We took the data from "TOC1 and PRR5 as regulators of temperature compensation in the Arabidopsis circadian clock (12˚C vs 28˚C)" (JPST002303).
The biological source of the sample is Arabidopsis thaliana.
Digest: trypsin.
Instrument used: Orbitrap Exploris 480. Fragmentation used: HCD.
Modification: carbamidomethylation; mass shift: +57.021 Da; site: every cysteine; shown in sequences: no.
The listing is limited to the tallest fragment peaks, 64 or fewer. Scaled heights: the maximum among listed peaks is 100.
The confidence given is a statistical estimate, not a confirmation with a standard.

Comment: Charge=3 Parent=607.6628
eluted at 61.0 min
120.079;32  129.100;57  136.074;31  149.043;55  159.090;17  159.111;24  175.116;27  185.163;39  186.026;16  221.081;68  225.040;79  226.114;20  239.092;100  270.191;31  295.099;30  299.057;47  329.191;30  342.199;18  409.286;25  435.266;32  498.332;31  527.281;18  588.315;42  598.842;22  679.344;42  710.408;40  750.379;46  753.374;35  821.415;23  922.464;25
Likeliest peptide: FRNGIPLTTAAAANFTR, probability 0.90
Chemical formula: C81H129N25O23
Calculated monoisotopic mass: 1819.9693 Da
Mass error: -1.5 ppm
Share of listed intensity explained: 23%
Backbone bonds with an ion: 6 of 16
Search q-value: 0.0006
Protein match: Proteasome subunit beta type-2-A (PBD1, O23714)
Protein positions: 69-85
Neutral mass: 1819.967 Da
Residues whose order the peaks leave open: F1-I5, P6-T8, A12-T16
Ion assignments: 120.08 -> Imm-F, 175.12 -> y1, 527.28 -> b10-H2O²⁺, 588.32 -> b5, 679.34 -> y6, 750.38 -> y7, 821.42 -> y8, 922.46 -> y9